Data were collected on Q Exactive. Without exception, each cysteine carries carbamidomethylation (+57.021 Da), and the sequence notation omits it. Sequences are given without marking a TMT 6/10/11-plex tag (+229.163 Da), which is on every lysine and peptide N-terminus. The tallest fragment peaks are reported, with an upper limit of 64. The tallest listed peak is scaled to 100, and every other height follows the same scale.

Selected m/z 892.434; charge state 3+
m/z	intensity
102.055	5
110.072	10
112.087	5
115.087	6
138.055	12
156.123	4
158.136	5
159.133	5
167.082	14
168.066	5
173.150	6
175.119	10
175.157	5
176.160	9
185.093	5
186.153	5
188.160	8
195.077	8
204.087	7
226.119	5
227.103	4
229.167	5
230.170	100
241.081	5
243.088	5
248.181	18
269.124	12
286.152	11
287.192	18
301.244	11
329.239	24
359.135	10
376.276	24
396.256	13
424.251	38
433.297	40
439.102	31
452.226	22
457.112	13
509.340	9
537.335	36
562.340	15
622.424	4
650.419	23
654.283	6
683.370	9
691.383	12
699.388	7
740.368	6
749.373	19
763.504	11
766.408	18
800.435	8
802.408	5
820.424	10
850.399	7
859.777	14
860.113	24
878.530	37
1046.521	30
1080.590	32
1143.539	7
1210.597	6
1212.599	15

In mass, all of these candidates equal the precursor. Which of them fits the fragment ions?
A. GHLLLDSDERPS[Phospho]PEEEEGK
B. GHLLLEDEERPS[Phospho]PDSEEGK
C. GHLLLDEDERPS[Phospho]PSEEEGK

Candidate A. Series b and y, matched ions: 14 for A, 9 for B and 11 for C.

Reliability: 99%
Matched peaks: immonium E at 102.055, immonium H at 110.072, immonium R-NH3 at 112.087, int. PE at 227.103, tag ion at 230.170, int. ER at 286.152, b1 at 287.192, y1 at 376.276, a2 at 396.256, b2 at 424.251, y2 at 433.297, a3 at 509.340, b3 at 537.335, y3 at 562.340, a4 at 622.424, b4 at 650.419, b10^2+ at 683.370, y4 at 691.383, y11-H3PO4^2+ at 749.373, b5 at 763.504, b12-H3PO4^2+ at 766.408, y5-H2O at 802.408, y5 at 820.424, y13-H3PO4^2+ at 850.399, parent-H3PO4^3+ at 859.777, parent-H3PO4^3+ iso1 at 860.113, b6 at 878.530, y7 at 1046.521, b8 at 1080.590, y9-H3PO4 at 1212.599